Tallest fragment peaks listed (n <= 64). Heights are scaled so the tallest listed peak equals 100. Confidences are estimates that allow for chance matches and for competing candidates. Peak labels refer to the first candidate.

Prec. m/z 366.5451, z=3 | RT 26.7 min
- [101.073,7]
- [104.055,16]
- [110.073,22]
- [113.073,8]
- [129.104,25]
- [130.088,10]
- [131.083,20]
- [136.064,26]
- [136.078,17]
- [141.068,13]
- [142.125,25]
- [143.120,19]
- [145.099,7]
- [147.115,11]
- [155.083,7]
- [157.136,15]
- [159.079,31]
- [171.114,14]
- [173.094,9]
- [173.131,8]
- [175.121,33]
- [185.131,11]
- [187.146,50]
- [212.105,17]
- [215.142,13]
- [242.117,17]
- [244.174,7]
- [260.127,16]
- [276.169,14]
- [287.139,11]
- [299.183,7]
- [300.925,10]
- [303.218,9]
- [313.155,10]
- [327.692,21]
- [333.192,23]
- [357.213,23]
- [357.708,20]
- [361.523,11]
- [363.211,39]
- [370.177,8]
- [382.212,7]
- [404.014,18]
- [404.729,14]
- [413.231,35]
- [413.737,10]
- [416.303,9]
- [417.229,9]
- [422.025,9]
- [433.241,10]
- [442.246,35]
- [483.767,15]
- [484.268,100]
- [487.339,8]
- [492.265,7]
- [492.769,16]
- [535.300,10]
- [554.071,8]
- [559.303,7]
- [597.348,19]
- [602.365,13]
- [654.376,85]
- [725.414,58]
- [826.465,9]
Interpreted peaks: {"y1 +R": 175.121, "y2 +T": 276.169, "y3 +H": 413.231, "y4 +A": 484.268, "y5 +I": 597.348, "y5(2+)": 299.183, "y6 +G": 654.376, "y6(2+)": 327.692, "y7 +A": 725.414, "y7(2+)": 363.211, "y8 +T": 826.465, "y8(2+)": 413.737, "y9(2+) +G": 442.246, "y10(2+) +T": 492.769, "b2 +IT": 215.142, "y8-H2O(2+)": 404.729, "y9-H2O(2+)": 433.241, "y10-H2O(2+)": 483.767, "a2": 187.146, "int(TG-CO)": 131.083, "int(TG-H2O)": 141.068, "int(GI-CO)": 143.120, "int(TA-CO)": 145.099, "int(TA-H2O)": 155.083, "int(IA-CO)": 157.136, "int(TG)": 159.079, "int(GI)": 171.114, "int(TA)": 173.094, "int(IA)": 185.131, "int(TGT-H2O)": 242.117, "int(TGT)": 260.127, "int(GTAG)": 287.139, "imm H": 110.073}
Sequence: ITGTAGIAHTR, probability 99%
PTMs: none; Elemental formula: C46H80N16O15; Calculated monoisotopic mass: 1096.5989 Da; Precursor mass error: +13.2 ppm; Explained intensity: 67%; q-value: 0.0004; Neutral mass: 1096.613 Da; Specificity: one end was not made by the enzyme

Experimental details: Conditions of this sample: material: bacterial cells; medium: meat simulation medium; time: exponential growth phase. Proteolysis: trypsin. Acquisition details: instrument Q Exactive HF-X, fragmentation HCD.